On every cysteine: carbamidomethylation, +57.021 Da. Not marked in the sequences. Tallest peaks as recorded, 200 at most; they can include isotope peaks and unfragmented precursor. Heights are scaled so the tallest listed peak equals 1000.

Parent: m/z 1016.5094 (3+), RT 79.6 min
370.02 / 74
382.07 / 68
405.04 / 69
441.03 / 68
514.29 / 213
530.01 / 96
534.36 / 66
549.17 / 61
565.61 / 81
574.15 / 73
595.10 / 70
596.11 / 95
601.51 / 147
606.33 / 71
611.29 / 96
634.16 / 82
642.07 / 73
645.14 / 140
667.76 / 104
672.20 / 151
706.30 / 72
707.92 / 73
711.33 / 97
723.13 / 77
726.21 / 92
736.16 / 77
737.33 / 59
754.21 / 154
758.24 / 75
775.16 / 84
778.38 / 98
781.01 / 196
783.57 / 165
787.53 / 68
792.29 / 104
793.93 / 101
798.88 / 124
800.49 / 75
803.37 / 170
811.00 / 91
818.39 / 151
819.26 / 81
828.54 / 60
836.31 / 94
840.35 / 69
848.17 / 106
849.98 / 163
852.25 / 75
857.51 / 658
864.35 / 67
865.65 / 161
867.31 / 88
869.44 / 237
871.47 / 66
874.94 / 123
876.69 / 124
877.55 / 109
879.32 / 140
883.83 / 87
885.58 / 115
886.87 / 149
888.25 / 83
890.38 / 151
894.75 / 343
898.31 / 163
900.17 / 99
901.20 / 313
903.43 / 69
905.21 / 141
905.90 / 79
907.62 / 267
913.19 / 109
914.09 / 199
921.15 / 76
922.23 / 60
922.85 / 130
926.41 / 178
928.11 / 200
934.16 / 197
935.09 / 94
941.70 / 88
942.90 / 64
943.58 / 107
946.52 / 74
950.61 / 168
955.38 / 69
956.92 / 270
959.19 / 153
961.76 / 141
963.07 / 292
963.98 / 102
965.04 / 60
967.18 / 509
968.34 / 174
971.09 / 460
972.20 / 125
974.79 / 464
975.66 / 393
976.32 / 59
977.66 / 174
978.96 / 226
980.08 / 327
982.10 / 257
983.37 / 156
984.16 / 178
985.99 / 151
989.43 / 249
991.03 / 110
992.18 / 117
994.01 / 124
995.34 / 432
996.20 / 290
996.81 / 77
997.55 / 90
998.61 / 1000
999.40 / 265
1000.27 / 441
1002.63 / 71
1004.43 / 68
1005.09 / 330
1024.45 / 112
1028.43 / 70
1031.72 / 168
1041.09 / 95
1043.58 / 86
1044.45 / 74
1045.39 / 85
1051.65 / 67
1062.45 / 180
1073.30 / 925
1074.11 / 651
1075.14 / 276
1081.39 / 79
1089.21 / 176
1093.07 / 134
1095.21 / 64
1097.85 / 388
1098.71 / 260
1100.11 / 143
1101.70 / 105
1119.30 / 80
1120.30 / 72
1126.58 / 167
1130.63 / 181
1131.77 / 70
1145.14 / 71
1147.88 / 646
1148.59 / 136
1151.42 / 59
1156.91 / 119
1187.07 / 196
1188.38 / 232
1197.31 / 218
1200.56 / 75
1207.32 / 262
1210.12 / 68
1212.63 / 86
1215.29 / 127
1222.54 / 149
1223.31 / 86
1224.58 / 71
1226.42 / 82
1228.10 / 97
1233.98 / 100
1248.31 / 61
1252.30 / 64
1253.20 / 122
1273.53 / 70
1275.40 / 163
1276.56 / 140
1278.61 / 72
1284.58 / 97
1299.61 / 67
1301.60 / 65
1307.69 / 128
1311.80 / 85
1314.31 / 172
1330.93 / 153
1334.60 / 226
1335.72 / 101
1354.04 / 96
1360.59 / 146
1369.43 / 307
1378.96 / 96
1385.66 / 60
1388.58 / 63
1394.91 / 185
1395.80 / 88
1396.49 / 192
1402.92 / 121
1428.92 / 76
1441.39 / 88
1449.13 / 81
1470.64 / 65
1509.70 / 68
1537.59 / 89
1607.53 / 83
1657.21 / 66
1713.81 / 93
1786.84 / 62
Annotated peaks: 879.32 y8 | 1212.63 y11 | 778.38 y15(2+) | 1713.81 y17 | 857.51 y17(2+) | 914.09 y18(2+) | 1097.85 y22(2+) | 1147.88 y23(2+) | 1197.31 y24(2+) | 1311.80 y26(2+) | 1369.43 y27(2+) | 754.21 b6 | 995.34 b9 | 1334.60 b12 | 1402.92 b27(2+) | 996.20 b9 13C | 1335.72 b12 13C
Call: YM[+15.9949]DNDVVAAIILGTGTNAAYVEHANAIPK
How sure: strong, 90%
PTMs: oxidation on M2
Theoretical neutral mass: 3046.5070 Da
Error: -0.2 ppm
Intensity explained: 14%
Bonds covered: 12 of 28
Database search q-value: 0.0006
Neutral mass: 3046.506 Da
Order not shown by the fragments: Y1-M2, N4-D5, G13-T14, G15-A18, A19-V21, E22-I27, P28-K29

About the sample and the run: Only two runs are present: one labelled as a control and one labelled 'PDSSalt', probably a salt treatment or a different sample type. The digest was prepared with trypsin. Fragmentation mode: CID. Fragments were measured at unit resolution, so match them within 0.5 m/z.